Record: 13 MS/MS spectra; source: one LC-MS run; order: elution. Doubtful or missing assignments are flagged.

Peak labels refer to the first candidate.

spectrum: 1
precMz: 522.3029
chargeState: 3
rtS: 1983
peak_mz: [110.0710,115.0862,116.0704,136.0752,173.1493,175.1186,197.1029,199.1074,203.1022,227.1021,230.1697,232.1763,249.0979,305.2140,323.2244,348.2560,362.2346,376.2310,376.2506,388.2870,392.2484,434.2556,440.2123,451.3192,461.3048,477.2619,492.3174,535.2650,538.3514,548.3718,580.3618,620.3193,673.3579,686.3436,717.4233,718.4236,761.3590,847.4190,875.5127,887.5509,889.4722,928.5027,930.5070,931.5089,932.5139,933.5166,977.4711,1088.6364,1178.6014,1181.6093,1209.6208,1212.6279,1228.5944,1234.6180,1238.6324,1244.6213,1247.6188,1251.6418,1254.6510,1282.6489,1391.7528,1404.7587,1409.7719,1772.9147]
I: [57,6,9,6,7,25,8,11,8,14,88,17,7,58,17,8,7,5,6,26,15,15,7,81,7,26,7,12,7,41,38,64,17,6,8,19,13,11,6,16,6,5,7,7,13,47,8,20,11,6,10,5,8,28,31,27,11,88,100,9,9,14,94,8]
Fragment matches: 451.3192 is y1, 548.3718 is y2, 875.5127 is y5, 1088.6364 is y7, 362.2346 is b1, 477.2619 is b2, 673.3579 is b4-NH3, 305.2140 is whole tag
Candidate: (tmtpro)-GDGRPETPK(tmtpro) (90%)
Mods: a TMTpro tag on the N-terminus and a TMTpro tag on K9
Intensity explained: 18%
Backbone bonds with an ion: 5 of 8
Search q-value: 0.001
Order not shown by the fragments: G3-R4, P5-T7

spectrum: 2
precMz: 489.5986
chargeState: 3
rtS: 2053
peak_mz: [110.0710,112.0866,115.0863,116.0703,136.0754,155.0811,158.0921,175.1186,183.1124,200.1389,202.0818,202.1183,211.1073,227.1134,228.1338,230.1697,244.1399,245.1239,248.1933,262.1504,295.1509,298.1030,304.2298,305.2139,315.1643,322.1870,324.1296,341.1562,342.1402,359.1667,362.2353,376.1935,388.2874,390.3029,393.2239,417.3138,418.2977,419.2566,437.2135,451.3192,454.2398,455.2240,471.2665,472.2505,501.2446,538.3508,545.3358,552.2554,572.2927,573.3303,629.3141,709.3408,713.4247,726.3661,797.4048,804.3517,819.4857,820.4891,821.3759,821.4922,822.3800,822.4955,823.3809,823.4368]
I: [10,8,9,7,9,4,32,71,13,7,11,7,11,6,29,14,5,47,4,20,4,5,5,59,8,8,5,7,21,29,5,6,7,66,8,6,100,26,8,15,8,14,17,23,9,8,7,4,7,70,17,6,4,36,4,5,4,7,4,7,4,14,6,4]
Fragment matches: 175.1186 is y1, 572.2927 is y4, 629.3141 is y5, 315.1643 is y5 2+, 726.3661 is y6, 797.4048 is y7, 362.2353 is b1, 419.2566 is b2, 573.3303 is b4, 158.0921 is y1-NH3, 295.1509 is y2-NH3, 709.3408 is y6-NH3, 545.3358 is a4, 552.2554 is int PGPYH, 110.0710 is imm. H, 112.0866 is imm. R-NH3, 136.0754 is imm. Y, 305.2139 is whole tag
Candidate: (tmtpro)-GGPGPAPGPYHR (99%)
Mods: a TMTpro tag on the N-terminus
Intensity explained: 38%
Backbone bonds with an ion: 8 of 11
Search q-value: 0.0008
Order not shown by the fragments: P3-G4, P9-H11

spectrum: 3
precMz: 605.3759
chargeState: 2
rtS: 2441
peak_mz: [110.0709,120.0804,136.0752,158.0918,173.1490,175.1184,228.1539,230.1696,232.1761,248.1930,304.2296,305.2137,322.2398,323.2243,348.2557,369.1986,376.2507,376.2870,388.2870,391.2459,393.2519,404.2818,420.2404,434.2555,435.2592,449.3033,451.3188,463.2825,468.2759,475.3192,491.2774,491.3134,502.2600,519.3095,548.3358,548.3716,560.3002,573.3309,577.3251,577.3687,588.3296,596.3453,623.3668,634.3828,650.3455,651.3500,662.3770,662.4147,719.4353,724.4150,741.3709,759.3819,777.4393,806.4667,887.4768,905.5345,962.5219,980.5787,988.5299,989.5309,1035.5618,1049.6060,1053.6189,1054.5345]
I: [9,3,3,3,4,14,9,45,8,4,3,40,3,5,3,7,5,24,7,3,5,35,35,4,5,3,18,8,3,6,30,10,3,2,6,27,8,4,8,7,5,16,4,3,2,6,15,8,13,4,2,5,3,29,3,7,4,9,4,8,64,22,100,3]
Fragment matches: 451.3188 is y1, 548.3716 is y2, 662.4147 is y4, 719.4353 is y5, 806.4667 is y6, 404.2818 is b1, 491.3134 is b2, 548.3358 is b3, 662.3770 is b5, 376.2870 is a1, 634.3828 is a5, 305.2137 is whole tag
Candidate: (tmtpro)-VSGGGPK(tmtpro) (98%)
Mods: a TMTpro tag on the N-terminus and a TMTpro tag on K7
Intensity explained: 30%
Backbone bonds with an ion: 5 of 6
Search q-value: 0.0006
Order not shown by the fragments: none

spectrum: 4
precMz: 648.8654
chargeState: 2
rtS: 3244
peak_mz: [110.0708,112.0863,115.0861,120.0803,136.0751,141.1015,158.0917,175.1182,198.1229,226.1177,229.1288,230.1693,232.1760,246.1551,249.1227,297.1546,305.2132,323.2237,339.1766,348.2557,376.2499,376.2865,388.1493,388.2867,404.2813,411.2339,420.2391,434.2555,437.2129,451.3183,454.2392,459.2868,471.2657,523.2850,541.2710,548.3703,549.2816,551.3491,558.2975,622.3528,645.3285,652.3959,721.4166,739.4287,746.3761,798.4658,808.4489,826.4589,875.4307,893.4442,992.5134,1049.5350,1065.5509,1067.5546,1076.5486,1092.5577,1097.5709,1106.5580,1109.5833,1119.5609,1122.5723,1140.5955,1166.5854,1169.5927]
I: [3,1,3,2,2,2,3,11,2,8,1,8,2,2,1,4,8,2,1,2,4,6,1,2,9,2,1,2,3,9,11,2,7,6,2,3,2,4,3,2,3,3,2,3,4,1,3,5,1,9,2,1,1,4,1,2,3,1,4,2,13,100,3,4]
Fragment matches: 175.1182 is y1, 246.1551 is y2, 471.2657 is y4, 558.2975 is y5, 645.3285 is y6, 746.3761 is y7, 893.4442 is y8, 404.2813 is b1, 551.3491 is b2, 652.3959 is b3, 739.4287 is b4, 826.4589 is b5, 158.0917 is y1-NH3, 229.1288 is y2-NH3, 454.2392 is y4-NH3, 541.2710 is y5-NH3, 875.4307 is y8-H2O, 721.4166 is b4-H2O, 808.4489 is b5-H2O, 376.2865 is a1, 798.4658 is a5, 297.1546 is int PQA, 112.0863 is imm. R-NH3, 120.0803 is imm. F, 305.2132 is whole tag
Candidate: (tmtpro)-VFTSSPQAR (99%)
Mods: a TMTpro tag on the N-terminus
Intensity explained: 34%
Backbone bonds with an ion: 7 of 8
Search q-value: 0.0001
Order not shown by the fragments: P6-Q7

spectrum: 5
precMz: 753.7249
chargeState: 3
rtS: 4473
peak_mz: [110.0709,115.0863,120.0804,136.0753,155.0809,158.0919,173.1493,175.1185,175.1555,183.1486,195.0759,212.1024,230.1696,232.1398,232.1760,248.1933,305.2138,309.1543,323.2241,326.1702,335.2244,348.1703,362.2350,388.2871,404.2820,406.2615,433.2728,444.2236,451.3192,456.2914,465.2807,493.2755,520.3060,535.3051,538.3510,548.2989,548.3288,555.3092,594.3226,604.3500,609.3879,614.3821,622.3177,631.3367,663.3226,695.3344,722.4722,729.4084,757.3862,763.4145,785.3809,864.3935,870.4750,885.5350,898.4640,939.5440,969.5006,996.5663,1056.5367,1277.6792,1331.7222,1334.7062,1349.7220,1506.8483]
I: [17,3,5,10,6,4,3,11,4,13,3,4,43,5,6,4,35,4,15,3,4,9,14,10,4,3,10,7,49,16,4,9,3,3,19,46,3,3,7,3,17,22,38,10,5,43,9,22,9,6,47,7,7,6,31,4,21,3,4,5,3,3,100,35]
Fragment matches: 451.3192 is y1, 614.3821 is y2, 729.4084 is y3, 939.5440 is y5, 996.5663 is y6, 433.2728 is b1, 548.2989 is b2, 695.3344 is b3, 631.3367 is b3-CH4SO, 520.3060 is a2, 212.1024 is int PGG, 309.1543 is int PPGG, 326.1702 is int PID, 136.0753 is imm. Y, 305.2138 is whole tag
Candidate: (tmtpro)-QDM(ox)PPPGGYGPIDYK(tmtpro) (99%)
Mods: a TMTpro tag on the N-terminus, oxidation on M3 and a TMTpro tag on K15
Intensity explained: 30%
Backbone bonds with an ion: 8 of 14
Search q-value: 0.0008
Order not shown by the fragments: P4-Y9, P11-I12
Probably mixed in: (tmtpro)-GMEYLASK(tmtpro) (2+), giving 493.2755 is b2, 538.3510 is y2, 609.3879 is y3, 622.3177 is b3, 722.4722 is y4, 785.3809 is b4, 885.5350 is y5, 898.4640 is b5, 969.5006 is b6, 1056.5367 is b7

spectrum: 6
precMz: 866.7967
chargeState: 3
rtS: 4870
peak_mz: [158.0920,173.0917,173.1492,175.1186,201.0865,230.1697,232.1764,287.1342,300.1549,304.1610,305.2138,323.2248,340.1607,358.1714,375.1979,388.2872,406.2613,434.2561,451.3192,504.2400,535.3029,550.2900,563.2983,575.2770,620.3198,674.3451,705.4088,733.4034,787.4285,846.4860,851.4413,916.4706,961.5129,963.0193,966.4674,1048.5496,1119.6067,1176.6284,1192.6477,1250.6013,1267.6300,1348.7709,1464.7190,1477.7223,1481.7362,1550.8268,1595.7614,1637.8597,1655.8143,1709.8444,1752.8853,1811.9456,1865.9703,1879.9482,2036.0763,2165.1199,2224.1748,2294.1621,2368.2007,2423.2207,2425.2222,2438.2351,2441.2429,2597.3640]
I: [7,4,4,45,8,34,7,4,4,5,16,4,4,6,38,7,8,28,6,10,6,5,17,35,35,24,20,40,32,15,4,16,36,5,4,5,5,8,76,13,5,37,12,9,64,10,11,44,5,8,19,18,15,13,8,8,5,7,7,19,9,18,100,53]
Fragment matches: 175.1186 is y1, 304.1610 is y2, 375.1979 is y3, 504.2400 is y4, 575.2770 is y5, 674.3451 is y6, 787.4285 is y7, 916.4706 is y8, 1348.7709 is y9, 1550.8268 is y11, 1637.8597 is y12, 1752.8853 is y13, 1865.9703 is y14, 2036.0763 is y16, 2165.1199 is y17, 434.2561 is b1, 563.2983 is b2, 620.3198 is b3, 733.4034 is b4, 846.4860 is b5, 961.5129 is b6, 1048.5496 is b7, 1250.6013 is b9, 1811.9456 is b11, 963.0193 is b12 2+, 2224.1748 is b15, 158.0920 is y1-NH3, 287.1342 is y2-NH3, 358.1714 is y3-NH3, 406.2613 is a1, 535.3029 is a2, 705.4088 is a4, 173.0917 is int AE-CO, 201.0865 is int AE, 300.1549 is int EGI, 305.2138 is whole tag
Candidate: (tmtpro)-EEGIIDSSDK(tmtpro)EIVAEAER (99%)
Mods: a TMTpro tag on the N-terminus and a TMTpro tag on K10
Intensity explained: 56%
Backbone bonds with an ion: 16 of 17
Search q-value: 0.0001
Order not shown by the fragments: S8-D9

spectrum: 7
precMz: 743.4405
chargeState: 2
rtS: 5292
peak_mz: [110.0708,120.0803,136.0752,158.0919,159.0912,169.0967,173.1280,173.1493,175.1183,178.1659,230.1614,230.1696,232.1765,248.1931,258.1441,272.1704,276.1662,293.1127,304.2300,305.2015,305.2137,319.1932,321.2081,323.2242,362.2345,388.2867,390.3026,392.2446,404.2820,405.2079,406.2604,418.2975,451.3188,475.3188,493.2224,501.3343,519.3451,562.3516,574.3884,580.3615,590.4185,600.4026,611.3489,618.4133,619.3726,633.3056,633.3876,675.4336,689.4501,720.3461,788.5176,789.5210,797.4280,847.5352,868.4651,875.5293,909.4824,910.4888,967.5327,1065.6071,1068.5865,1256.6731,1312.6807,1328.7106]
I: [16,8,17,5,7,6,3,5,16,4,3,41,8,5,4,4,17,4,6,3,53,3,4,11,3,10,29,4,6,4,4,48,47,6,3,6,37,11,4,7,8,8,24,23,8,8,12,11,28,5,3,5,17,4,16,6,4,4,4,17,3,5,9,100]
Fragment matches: 451.3188 is y1, 611.3489 is y2, 797.4280 is y3, 868.4651 is y4, 967.5327 is y5, 1068.5865 is y6, 418.2975 is b1, 519.3451 is b2, 618.4133 is b3, 689.4501 is b4, 875.5293 is b5, 501.3343 is b2-H2O, 600.4026 is b3-H2O, 390.3026 is a1, 590.4185 is a3, 847.5352 is a5, 159.0912 is imm. W, 305.2137 is whole tag
Candidate: (tmtpro)-ITVAWC(cam)K(tmtpro) (99%)
Mods: a TMTpro tag on the N-terminus, carbamidomethylation on C6 and a TMTpro tag on K7
Intensity explained: 45%
Backbone bonds with an ion: 6 of 6
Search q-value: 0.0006
Order not shown by the fragments: none
Probably mixed in: (tmtpro)-ISGLIYEETR (2+), giving 175.1183 is y1, 276.1662 is y2, 405.2079 is y3, 562.3516 is b3, 675.4336 is b4, 788.5176 is b5

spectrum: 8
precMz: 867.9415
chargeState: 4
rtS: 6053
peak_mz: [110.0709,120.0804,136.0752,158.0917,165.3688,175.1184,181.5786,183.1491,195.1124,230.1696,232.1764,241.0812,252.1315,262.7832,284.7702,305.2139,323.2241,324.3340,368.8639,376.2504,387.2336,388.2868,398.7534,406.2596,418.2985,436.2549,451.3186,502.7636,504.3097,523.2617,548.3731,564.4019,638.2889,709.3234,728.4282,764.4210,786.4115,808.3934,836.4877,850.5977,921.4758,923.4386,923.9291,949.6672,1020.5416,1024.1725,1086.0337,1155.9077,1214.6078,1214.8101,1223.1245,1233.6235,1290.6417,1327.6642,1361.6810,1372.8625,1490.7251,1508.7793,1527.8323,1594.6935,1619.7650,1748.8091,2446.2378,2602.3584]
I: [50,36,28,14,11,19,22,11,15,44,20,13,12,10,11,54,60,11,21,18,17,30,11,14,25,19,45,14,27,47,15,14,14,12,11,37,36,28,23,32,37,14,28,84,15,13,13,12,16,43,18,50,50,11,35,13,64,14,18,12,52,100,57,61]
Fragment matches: 175.1184 is y1, 523.2617 is y4, 638.2889 is y5, 709.3234 is y6, 808.3934 is y7, 921.4758 is y8, 1020.5416 is y9, 502.7636 is b10 2+, 1233.6235 is b12, 1290.6417 is b13, 1361.6810 is b14, 1490.7251 is b15, 1619.7650 is b16, 1748.8091 is b17, 923.4386 is b18 2+, 158.0917 is y1-NH3, 436.2549 is int PPLQ, 120.0804 is imm. F, 305.2139 is whole tag
Candidate: (tmtpro)-RGGGGSGGGGTQGAEEEPPPPLQAVLVADSFNR (90%)
Mods: a TMTpro tag on the N-terminus
Intensity explained: 38%
Backbone bonds with an ion: 15 of 32
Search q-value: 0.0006
Order not shown by the fragments: R1-G10, T11-Q12, P19-A24, S30-N32

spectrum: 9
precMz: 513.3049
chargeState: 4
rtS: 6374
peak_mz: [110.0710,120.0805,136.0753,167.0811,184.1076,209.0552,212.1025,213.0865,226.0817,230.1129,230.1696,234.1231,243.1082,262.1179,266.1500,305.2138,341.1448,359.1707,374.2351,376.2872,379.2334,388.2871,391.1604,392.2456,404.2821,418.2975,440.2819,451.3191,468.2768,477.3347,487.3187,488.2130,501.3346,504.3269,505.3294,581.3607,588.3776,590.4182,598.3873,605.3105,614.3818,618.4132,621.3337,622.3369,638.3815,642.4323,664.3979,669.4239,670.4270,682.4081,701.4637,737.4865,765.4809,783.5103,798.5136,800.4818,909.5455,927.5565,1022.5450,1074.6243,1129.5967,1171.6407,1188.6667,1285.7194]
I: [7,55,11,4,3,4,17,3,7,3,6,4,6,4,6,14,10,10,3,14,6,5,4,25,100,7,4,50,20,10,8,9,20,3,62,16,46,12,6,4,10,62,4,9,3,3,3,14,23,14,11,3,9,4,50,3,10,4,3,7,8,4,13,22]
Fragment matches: 451.3191 is y1, 588.3776 is y2, 701.4637 is y3, 798.5136 is y4, 927.5565 is y5, 1074.6243 is y6, 1188.6667 is y7, 1285.7194 is y8, 392.2456 is b1, 505.3294 is b2, 618.4132 is b3, 765.4809 is b4, 909.5455 is y5-H2O, 1171.6407 is y7-NH3, 487.3187 is b2-H2O, 477.3347 is a2, 590.4182 is a3, 737.4865 is a4, 184.1076 is int PN-CO, 212.1025 is int PN, 234.1231 is int NF-CO, 262.1179 is int NF, 359.1707 is int FPN, 391.1604 is int NFE, 488.2130 is int PNFE, 110.0710 is imm. H, 120.0805 is imm. F, 305.2138 is whole tag
Candidate: (tmtpro)-SLIFPNFEPLHK(tmtpro) (99%)
Mods: a TMTpro tag on the N-terminus and a TMTpro tag on K12
Intensity explained: 59%
Backbone bonds with an ion: 11 of 11
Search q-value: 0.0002
Order not shown by the fragments: none

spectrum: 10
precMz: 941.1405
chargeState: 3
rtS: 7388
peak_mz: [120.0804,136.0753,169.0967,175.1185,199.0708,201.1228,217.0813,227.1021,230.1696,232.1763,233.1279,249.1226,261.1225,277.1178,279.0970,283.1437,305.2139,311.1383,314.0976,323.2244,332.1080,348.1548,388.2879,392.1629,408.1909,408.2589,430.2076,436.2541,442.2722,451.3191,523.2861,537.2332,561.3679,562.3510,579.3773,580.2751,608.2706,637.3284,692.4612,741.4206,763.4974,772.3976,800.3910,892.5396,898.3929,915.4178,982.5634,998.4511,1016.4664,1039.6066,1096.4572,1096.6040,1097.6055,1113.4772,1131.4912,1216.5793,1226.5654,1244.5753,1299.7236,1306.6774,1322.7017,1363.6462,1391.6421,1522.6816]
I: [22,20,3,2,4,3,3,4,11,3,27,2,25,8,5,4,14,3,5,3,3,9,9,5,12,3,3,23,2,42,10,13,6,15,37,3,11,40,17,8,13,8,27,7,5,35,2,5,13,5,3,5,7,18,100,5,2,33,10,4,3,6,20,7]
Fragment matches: 451.3191 is y1, 579.3773 is y2, 692.4612 is y3, 763.4974 is y4, 892.5396 is y5, 1039.6066 is y6, 1299.7236 is y8, 436.2541 is b1, 523.2861 is b2, 637.3284 is b3, 800.3910 is b4, 915.4178 is b5, 1016.4664 is b6, 1131.4912 is b7, 1244.5753 is b8, 1391.6421 is b9, 1522.6816 is b10, 561.3679 is y2-H2O, 562.3510 is y2-NH3, 898.3929 is b5-NH3, 998.4511 is b6-H2O, 1113.4772 is b7-H2O, 1226.5654 is b8-H2O, 408.2589 is a1, 772.3976 is a4, 1216.5793 is a8, 1363.6462 is a9, 199.0708 is int DT-H2O, 217.0813 is int DT, 233.1279 is int PY-CO, 249.1226 is int FE-CO, 261.1225 is int PY, 277.1178 is int FE, 279.0970 is int YD, 283.1437 is int YF-CO, 311.1383 is int YF, 314.0976 is int DTD-H2O, 332.1080 is int DTD, 348.1548 is int FEA, 392.1629 is int MPY, 408.1909 is int PYF, 537.2332 is int PYFE, 608.2706 is int PYFEA, 120.0804 is imm. F, 136.0753 is imm. Y, 305.2139 is whole tag
Candidate: (tmtpro)-MSNYDTDLFMPYFEAIQK(tmtpro) (99%)
Mods: a TMTpro tag on the N-terminus and a TMTpro tag on K18
Intensity explained: 90%
Backbone bonds with an ion: 16 of 17
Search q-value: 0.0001
Order not shown by the fragments: P11-Y12

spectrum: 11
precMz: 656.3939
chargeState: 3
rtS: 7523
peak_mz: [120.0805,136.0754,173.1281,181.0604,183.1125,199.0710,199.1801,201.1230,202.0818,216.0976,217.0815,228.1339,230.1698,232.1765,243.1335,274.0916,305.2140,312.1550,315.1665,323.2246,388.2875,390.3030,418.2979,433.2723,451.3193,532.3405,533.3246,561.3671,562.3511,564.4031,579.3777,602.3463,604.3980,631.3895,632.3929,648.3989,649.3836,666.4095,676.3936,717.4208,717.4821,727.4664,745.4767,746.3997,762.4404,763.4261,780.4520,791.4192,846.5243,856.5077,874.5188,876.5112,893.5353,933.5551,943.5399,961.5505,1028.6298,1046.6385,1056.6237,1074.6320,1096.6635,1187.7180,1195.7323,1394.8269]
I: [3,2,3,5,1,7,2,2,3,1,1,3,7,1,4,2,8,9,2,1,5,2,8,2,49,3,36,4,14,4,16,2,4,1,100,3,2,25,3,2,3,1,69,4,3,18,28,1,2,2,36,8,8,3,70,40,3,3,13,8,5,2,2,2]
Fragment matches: 451.3193 is y1, 579.3777 is y2, 666.4095 is y3, 780.4520 is y4, 893.5353 is y5, 418.2979 is b1, 533.3246 is b2, 632.3929 is b3, 745.4767 is b4, 874.5188 is b5, 961.5505 is b6, 1074.6320 is b7, 1187.7180 is b8, 561.3671 is y2-H2O, 562.3511 is y2-NH3, 648.3989 is y3-H2O, 649.3836 is y3-NH3, 762.4404 is y4-H2O, 763.4261 is y4-NH3, 876.5112 is y5-NH3, 727.4664 is b4-H2O, 856.5077 is b5-H2O, 943.5399 is b6-H2O, 1056.6237 is b7-H2O, 390.3030 is a1, 604.3980 is a3, 717.4821 is a4, 846.5243 is a5, 933.5551 is a6, 1046.6385 is a7, 173.1281 is int SL-CO, 183.1125 is int SL-H2O, 199.0710 is int ES-H2O, 201.1230 is int SL, 202.0818 is int NS, 216.0976 is int SQ, 217.0815 is int ES, 228.1339 is int LN, 243.1335 is int LE, 315.1665 is int LNS, 305.2140 is whole tag
Candidate: (tmtpro)-LDVLESLLNSQK(tmtpro) (99%)
Mods: a TMTpro tag on the N-terminus and a TMTpro tag on K12
Intensity explained: 89%
Backbone bonds with an ion: 11 of 11
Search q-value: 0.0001
Order not shown by the fragments: none

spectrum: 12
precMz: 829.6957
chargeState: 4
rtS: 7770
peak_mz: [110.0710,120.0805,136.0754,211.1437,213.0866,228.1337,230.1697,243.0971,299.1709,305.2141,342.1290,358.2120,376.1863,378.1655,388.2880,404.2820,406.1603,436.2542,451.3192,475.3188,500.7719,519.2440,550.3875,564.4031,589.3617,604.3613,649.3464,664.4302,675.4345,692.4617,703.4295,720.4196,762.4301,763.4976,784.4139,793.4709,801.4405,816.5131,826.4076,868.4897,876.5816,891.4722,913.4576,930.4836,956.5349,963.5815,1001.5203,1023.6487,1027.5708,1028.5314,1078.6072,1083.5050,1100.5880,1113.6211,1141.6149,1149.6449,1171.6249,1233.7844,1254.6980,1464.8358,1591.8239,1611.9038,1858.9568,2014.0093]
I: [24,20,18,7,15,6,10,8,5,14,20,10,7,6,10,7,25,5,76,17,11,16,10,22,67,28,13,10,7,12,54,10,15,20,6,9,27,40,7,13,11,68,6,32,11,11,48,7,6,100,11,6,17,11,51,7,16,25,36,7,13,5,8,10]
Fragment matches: 451.3192 is y1, 550.3875 is y2, 664.4302 is y3, 793.4709 is y4, 956.5349 is y5, 1027.5708 is y6, 1254.6980 is y8, 404.2820 is b1, 475.3188 is b2, 604.3613 is b3, 703.4295 is b4, 816.5131 is b5, 963.5815 is b6, 1078.6072 is b7, 1149.6449 is b8, 1591.8239 is b13, 675.4345 is a4, 299.1709 is int NAI, 376.1863 is int LFD, 120.0805 is imm. F, 136.0754 is imm. Y, 305.2141 is whole tag
Candidate: (tmtpro)-VAEVLFDAADANAIEEVNLAYENVK(tmtpro) (98%)
Mods: a TMTpro tag on the N-terminus and a TMTpro tag on K25
Intensity explained: 34%
Backbone bonds with an ion: 16 of 24
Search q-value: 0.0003
Order not shown by the fragments: A9-A13, I14-V17, N18-L19
Probably mixed in: (tmtpro)-ENTIEHLLPLFLAQLK(tmtpro) (3+), giving 564.4031 is y2, 649.3464 is b3, 692.4617 is y3, 762.4301 is b4, 763.4976 is y4, 876.5816 is y5, 891.4722 is b5, 1023.6487 is y6, 1028.5314 is b6, 1141.6149 is b7, 1233.7844 is y8, 1464.8358 is b10, 1611.9038 is b11

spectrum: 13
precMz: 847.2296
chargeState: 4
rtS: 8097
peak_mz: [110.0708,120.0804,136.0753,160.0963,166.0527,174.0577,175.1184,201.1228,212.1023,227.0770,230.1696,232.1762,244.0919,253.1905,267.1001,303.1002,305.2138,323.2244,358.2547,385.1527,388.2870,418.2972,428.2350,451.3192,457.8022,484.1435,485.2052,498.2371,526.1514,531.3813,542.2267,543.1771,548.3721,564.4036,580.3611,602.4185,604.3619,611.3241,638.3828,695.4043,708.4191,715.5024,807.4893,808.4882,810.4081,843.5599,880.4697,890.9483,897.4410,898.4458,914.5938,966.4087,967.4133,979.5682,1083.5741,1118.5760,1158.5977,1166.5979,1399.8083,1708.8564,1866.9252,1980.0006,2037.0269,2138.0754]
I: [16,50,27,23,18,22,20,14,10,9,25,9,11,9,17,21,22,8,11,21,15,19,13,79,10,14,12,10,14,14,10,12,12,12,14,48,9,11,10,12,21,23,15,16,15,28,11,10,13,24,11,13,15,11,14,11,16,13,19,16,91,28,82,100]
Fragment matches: 451.3192 is y1, 580.3611 is y2, 708.4191 is y3, 807.4893 is y4, 979.5682 is y6, 418.2972 is b1, 531.3813 is b2, 602.4185 is b3, 715.5024 is b4, 843.5599 is b5, 914.5938 is b6, 1399.8083 is b10, 120.0804 is imm. F, 305.2138 is whole tag
Candidate: (tmtpro)-LLALQAEENLGM(ox)VMIFTLVTAVQEK(tmtpro) (50%) / (tmtpro)-LLALQAEENLGMVM(ox)IFTLVTAVQEK(tmtpro) (50%)
Localization is not certain.

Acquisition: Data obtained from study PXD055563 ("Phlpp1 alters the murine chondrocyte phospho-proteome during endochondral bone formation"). Sample source (organism): Mus musculus. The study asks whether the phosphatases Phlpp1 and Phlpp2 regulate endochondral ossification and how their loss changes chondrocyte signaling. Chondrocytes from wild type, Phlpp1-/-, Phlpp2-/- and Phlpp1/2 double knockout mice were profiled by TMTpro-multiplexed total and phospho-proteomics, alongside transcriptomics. Conditions of this sample: material: chondrocytes; extract: total protein (unenriched); fraction: 10. The proteins underwent trypsin digestion. Tandem mass spectra were obtained on Orbitrap Fusion Lumos.